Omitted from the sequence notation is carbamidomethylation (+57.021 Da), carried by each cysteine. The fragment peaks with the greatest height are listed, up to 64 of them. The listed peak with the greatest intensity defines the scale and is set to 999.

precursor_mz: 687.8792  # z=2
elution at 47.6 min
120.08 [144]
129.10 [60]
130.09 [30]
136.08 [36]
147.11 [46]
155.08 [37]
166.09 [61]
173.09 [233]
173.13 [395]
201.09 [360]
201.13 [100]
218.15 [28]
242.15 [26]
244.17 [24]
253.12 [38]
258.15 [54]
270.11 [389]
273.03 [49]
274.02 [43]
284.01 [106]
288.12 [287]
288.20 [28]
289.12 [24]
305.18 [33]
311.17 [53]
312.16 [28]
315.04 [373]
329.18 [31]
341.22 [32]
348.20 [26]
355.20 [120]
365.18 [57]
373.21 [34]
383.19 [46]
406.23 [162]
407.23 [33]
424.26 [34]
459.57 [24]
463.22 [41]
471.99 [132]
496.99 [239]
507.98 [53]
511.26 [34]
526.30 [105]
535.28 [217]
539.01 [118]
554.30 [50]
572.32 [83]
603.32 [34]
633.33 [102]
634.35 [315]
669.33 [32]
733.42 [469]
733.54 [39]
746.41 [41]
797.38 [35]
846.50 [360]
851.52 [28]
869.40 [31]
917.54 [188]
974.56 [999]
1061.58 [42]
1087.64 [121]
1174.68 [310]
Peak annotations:
147.11 y1
218.15 y2
305.18 y3
406.23 y4
535.28 y5
634.35 y6
733.42 y7
846.50 y8
917.54 y9
974.56 y10
1087.64 y11
1174.68 y12
201.09 b2
288.12 b3
129.10 y1-18
130.09 y1-17
201.13 y2-17
270.11 b3-18
383.19 b4-18
511.26 b6-18
173.09 a2
242.15 internal IGA
258.15 internal SIG
329.18 internal SIGA
341.22 internal GAIV
Best hit: AESIGAIVVETSAK, 0.99
Mods: none; Molecular formula: C59H103N15O22; Theoretical neutral mass: 1373.7402 Da; Error: +2.6 ppm; Share of listed intensity explained: 62%; Cleavages seen: 12 of 13; Measured neutral mass: 1373.744 Da; Order taken from the database: A1-E2

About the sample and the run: Sample from Homo sapiens. Precursors were fragmented using HCD.